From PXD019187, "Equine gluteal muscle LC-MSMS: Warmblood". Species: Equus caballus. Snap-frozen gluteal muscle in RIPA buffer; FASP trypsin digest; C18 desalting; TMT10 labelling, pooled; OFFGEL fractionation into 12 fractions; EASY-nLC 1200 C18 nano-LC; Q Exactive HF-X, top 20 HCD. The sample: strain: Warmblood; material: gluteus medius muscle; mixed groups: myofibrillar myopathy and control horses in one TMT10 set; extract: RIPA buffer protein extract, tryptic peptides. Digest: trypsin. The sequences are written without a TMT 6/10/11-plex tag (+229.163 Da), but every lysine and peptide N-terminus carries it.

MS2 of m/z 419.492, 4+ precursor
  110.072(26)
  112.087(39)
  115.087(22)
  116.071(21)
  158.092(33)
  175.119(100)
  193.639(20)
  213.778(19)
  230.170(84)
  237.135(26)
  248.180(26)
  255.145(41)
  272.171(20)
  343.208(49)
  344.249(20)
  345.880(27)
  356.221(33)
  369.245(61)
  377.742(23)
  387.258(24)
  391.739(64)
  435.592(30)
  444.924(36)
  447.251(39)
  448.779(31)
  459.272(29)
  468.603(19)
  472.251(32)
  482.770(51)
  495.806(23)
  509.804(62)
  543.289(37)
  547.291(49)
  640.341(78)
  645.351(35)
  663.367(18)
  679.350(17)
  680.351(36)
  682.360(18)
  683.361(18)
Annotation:
- 175.119: y1
- 272.171: y2
- 343.208: y3
- 472.251: y4
- 543.289: y5
- 640.341: y6
- 447.251: y8++
- 482.770: y9++
- 547.291: y10++
- 645.351: y12++
- 193.639: b1++
- 356.221: b4++
- 391.739: b5++
- 345.880: b7+++
- 444.924: b10+++
- 468.603: b11+++
- 158.092: y1-NH3
- 255.145: y2-NH3
- 509.804: b7-NH3++
- 112.087: immonium R-NH3
- 230.170: intact tag
Ranking:
1) RPVEAPRPAEAPR	almost certain, 99%
PTMs: only the fixed ones; Chemical formula: C70[13C]4H124N23[15N]O20; Calculated mass: 1673.9528 Da; Taxon: Equus caballus; Measured neutral mass: 1673.939 Da; Stretches of unproven order: P2-V3, P6-R7